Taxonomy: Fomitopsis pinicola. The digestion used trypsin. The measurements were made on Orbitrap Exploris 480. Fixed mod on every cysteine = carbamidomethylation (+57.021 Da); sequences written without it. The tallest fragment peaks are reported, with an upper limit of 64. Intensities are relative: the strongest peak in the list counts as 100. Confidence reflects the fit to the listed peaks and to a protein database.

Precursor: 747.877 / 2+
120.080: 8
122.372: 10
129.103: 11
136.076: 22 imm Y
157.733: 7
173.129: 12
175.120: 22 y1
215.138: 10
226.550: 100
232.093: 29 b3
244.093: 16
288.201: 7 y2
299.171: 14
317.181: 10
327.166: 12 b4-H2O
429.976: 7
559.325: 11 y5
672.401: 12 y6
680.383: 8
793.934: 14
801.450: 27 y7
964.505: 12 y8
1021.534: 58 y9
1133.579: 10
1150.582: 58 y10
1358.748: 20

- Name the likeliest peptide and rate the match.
  1. SGSIEGYELAEALR (confidence 99%)

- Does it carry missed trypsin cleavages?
  No, none.

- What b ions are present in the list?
  b3.

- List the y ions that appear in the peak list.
  y1, y2, y5, y6, y7, y8, y9 and y10.

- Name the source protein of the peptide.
  EF-hand (DAEQUDRAFT_727186, A0A165Q533, Daedalea quercina), residues 141 to 154 (shared; other genes: 1).